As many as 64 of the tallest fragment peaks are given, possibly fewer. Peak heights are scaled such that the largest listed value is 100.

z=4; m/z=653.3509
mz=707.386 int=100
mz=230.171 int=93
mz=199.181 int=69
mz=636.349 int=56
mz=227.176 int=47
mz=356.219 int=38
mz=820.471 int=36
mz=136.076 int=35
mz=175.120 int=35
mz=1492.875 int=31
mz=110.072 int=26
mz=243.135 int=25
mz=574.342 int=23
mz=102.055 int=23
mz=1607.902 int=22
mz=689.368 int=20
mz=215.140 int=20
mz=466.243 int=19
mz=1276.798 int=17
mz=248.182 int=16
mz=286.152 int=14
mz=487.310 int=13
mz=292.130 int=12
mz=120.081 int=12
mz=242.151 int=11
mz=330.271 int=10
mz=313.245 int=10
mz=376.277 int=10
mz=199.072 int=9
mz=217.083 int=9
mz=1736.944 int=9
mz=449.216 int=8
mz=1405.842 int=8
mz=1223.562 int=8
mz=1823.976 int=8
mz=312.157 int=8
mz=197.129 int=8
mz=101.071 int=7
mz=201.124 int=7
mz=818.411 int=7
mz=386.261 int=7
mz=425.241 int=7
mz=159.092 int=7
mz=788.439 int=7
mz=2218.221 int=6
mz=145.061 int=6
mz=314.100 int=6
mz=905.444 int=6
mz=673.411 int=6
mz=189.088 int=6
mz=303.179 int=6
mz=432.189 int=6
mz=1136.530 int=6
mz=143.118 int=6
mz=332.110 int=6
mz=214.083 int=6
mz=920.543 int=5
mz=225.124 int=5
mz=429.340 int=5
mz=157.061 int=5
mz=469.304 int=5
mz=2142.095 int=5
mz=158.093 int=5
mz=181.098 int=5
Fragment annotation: imm. Q at 101.071; imm. E at 102.055; imm. Y at 136.076; internal-SG at 145.061; y1-NH3 at 158.093; y1 at 175.120; internal-SE-CO at 189.088; internal-SE-H2O at 199.072; a2 at 199.181; internal-LS at 201.124; internal-LE-CO at 215.140; internal-SE at 217.083; internal-LE-H2O at 225.124; b2 at 227.176; tag ion at 230.171; internal-IAG at 242.151; internal-LE at 243.135; y2-NH3 at 286.152; internal-YQ at 292.130; y2 at 303.179; internal-SED-H2O at 314.100; internal-SED at 332.110; b3 at 356.219; y3-NH3 at 449.216; y3 at 466.243; b4 at 469.304; internal-EK(+229.16) at 487.310; internal-SEK(+229.16) at 574.342; y5 at 636.349; internal-SEK(+229.16)V at 673.411; internal-DSEK(+229.16) at 689.368; y6 at 707.386; y7 at 820.471; y9 at 1276.798; y10 at 1405.842; y11 at 1492.875; y12 at 1607.902; y13 at 1736.944; y14 at 1823.976; y18 at 2142.095
Matches:
  ILELSGSSSEDSEK(+229.16)VIAGLYQR (99%)
Formula: C110[13C]4H189N28[15N]O40 | Monoisotopic mass: 2609.3751 Da | Bond coverage: 15 of 21 | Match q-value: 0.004 | Protein match: DNA-dependent protein kinase catalytic subunit (PRKDC, P78527) | Location: 3359-3380 | Organism: Homo sapiens

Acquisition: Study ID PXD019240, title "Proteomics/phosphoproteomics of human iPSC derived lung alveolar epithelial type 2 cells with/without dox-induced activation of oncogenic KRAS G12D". Taxon: Homo sapiens. Sample conditions: strain: iPSC line with NKX2-1 GFP and SFTPC tdTomato reporters; material: iPSC-derived alveolar epithelial type 2 cells; genotype: doxycycline-inducible KRAS G12D in AAVS1; extract: whole proteome; tmt mix: doxycycline vs vehicle. The protease used was trypsin. The mass spectrometer used for acquisition was Q Exactive HF-X. Processing: isotope clusters collapsed and converted to charge 1; other peaks left as measured.